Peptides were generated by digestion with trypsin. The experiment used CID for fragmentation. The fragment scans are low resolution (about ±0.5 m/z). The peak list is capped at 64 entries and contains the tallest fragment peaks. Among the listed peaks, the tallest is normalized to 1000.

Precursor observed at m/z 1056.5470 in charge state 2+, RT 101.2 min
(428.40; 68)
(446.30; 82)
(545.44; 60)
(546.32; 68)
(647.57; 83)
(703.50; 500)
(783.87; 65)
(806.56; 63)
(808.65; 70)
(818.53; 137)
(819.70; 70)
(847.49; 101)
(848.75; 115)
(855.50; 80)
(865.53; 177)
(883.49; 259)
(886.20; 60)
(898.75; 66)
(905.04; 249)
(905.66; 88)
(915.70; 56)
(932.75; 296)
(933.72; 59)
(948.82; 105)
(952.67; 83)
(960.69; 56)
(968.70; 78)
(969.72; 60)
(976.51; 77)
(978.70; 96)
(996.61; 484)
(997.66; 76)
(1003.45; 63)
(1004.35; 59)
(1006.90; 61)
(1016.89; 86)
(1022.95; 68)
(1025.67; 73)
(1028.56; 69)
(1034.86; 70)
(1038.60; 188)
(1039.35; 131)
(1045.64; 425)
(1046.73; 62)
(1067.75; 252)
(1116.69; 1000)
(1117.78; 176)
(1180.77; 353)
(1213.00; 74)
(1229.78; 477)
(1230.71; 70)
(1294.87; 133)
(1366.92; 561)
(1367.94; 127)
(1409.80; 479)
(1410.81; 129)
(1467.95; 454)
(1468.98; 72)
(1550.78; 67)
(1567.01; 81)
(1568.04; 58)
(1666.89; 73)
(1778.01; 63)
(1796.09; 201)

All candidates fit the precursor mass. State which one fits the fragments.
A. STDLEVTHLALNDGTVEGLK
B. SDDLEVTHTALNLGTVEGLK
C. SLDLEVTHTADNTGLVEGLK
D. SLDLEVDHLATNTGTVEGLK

Result: A, STDLEVTHLALNDGTVEGLK. Matched b and y ion counts: 25 for A, 8 for B, 10 for C and 9 for D.

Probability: 99%
Peak labels: 446.30 y4, 545.44 y5 +V, 703.50 y7 +GT, 818.53 y8 +D, 932.75 y9 +N, 1045.64 y10 +L, 1116.69 y11 +A, 1229.78 y12 +L, 1366.92 y13 +H, 1467.95 y14 +T, 1567.01 y15 +V, 848.75 y16^2 +E, 905.04 y17^2 +L, 546.32 b5, 883.49 b8 +VTH, 996.61 b9 +L, 1067.75 b10 +A, 1180.77 b11 +L, 1294.87 b12 +N, 1409.80 b13 +D, 1666.89 b16 +GTV, 1796.09 b17 +E, 428.40 y4-H2O, 915.70 y9-NH3, 1028.56 y10-NH3, 865.53 b8-H2O, 978.70 b9-H2O, 1550.78 b15-NH3, 1778.01 b17-H2O, 855.50 a8, 968.70 a9, 819.70 y8 isotope, 933.72 y9 isotope, 997.66 b9 isotope, 1046.73 y10 isotope, 1117.78 y11 isotope, 1230.71 y12 isotope, 1367.94 y13 isotope, 1410.81 b13 isotope, 1468.98 y14 isotope, 1568.04 y15 isotope